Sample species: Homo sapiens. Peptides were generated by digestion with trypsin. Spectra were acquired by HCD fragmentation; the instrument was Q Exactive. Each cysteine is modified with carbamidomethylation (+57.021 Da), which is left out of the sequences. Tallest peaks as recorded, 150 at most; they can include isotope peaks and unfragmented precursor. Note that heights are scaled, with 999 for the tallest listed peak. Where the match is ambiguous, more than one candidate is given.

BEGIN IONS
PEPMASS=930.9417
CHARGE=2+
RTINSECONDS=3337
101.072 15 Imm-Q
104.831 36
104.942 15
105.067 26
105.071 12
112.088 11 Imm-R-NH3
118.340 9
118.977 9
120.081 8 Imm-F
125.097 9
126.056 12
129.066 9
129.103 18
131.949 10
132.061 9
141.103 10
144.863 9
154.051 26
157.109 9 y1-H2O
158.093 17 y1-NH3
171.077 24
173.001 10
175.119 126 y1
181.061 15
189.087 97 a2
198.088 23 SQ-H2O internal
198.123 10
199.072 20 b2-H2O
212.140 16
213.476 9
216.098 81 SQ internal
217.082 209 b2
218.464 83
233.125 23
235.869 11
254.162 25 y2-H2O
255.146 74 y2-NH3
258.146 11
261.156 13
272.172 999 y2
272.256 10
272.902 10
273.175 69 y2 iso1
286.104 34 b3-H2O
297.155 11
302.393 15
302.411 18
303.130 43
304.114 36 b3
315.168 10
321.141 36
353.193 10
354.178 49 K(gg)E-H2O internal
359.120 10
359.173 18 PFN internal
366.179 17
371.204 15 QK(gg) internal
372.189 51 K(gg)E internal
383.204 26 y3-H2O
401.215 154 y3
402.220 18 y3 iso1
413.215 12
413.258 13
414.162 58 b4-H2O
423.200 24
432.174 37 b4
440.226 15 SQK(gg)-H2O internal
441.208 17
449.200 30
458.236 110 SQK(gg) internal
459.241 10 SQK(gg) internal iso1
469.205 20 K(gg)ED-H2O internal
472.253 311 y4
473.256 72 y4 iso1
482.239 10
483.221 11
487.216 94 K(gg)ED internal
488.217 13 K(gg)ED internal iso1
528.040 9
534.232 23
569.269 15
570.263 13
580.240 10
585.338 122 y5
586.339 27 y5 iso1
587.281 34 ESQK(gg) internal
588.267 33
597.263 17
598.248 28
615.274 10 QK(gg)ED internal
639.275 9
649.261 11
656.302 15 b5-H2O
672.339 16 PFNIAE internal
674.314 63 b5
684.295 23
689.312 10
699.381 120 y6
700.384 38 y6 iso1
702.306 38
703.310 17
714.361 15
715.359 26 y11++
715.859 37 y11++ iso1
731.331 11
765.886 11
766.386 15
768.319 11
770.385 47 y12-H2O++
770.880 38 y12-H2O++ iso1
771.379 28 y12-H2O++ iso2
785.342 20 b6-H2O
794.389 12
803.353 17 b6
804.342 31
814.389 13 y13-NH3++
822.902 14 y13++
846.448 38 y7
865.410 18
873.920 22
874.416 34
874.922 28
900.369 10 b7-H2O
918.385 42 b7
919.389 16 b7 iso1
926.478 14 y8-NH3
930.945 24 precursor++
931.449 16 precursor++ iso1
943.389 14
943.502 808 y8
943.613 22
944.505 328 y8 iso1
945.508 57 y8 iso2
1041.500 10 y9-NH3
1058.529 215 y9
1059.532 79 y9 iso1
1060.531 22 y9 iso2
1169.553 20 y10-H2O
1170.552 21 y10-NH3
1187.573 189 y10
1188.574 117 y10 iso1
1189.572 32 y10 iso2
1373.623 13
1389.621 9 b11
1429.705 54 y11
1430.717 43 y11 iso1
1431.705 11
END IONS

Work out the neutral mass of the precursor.
Mass (neutral) 1859.869 Da, computed as (m/z − 1.00728) × 2.

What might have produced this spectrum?
SESQK(gg)EDPFNIAEPR (prob. 99%)